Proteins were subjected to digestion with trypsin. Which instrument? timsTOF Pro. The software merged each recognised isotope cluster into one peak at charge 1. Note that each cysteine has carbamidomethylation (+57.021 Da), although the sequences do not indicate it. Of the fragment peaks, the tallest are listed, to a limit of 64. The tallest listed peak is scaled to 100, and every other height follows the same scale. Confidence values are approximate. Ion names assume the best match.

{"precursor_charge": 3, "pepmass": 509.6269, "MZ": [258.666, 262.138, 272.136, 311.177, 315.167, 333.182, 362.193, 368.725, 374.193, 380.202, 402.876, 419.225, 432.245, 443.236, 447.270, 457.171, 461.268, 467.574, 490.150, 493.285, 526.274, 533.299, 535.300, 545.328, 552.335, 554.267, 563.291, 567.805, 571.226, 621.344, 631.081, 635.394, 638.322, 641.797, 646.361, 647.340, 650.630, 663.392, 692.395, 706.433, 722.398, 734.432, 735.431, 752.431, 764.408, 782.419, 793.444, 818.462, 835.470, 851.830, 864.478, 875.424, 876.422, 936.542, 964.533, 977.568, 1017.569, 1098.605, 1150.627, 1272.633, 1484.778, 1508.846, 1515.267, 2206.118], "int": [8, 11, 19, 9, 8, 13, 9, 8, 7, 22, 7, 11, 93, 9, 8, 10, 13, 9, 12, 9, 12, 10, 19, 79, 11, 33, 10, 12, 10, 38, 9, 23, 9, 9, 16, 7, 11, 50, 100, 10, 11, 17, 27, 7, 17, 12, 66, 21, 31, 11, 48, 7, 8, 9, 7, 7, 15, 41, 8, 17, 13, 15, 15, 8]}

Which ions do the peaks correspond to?
262.138	y2 +DK
432.245	y4 +GL
545.328	y5 +I
692.395	y6 +F
793.444	y7 +T
864.478	y8 +A
977.568	y9 +I
380.202	b3 +KHN
493.285	b4 +I
663.392	b6 +GI
734.432	b7 +A
835.470	b8 +T
1017.569	y10-17
362.193	b3-18
646.361	b6-17
964.533	b9-18
635.394	a6
706.433	a7
419.225	int TFIG

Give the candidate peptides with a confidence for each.
KHNIGIATFIGLDK
Assignment confidence: firm, 99%